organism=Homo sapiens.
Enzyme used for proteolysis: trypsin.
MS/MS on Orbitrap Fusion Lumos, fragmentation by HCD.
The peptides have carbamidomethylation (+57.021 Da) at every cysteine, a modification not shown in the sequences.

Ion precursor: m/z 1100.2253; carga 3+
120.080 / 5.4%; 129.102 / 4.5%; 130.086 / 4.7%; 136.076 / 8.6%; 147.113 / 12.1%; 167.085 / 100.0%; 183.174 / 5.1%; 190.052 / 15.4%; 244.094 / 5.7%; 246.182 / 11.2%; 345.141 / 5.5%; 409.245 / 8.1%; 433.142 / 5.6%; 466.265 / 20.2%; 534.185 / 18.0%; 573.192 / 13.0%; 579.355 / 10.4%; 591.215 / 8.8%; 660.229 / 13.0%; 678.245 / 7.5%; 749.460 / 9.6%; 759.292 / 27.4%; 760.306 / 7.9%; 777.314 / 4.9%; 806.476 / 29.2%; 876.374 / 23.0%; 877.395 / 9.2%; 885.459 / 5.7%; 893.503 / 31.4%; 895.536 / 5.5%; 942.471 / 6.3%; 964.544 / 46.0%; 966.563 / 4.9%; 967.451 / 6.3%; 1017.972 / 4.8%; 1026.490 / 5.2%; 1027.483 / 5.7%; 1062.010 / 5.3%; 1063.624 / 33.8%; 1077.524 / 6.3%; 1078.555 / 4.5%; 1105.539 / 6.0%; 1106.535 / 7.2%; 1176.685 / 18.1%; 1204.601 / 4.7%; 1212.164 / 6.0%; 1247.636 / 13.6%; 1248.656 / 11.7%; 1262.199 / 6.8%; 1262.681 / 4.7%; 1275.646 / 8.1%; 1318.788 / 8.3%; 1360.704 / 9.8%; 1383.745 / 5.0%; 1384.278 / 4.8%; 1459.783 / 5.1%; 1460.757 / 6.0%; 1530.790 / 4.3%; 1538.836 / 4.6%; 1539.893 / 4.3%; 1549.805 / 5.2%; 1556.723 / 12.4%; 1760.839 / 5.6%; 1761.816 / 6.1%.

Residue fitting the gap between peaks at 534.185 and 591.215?
Subtraction gives 57.030, which matches the residue mass of glycine (G) (57.021).

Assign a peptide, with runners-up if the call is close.
- (+42.01)-M(+15.99)QDTGSVVPLHWFGFGYAALVASGGIIGYVK | 99%

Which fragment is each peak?
147.113 (y(1)) | 246.182 (y(2)) | 409.245 (y(3)) | 466.265 (y(4)) | 579.355 (y(5)) | 749.460 (y(7)) | 806.476 (y(8)) | 893.503 (y(9)) | 964.544 (y(10)) | 1063.624 (y(11)) | 1176.685 (y(12)) | 1318.788 (y(14)) | 1538.836 (y(16)) | 1212.164 (y(23) 2+) | 190.052 (b(1)) | 433.142 (b(3)) | 534.185 (b(4)) | 591.215 (b(5)) | 678.245 (b(6)) | 777.314 (b(7)) | 876.374 (b(8)) | 1556.723 (b(13)) | 1760.839 (b(15)) | 1026.490 (b(18) 2+) | 129.102 (y(1)-H2O) | 130.086 (y(1)-NH3) | 573.192 (b(5)-H2O) | 660.229 (b(6)-H2O) | 759.292 (b(7)-H2O) | 1017.972 (b(18)-NH3 2+) | 244.094 (internal-QD) | 345.141 (internal-QDT) | 120.080 (F immonium) | 136.076 (Y immonium)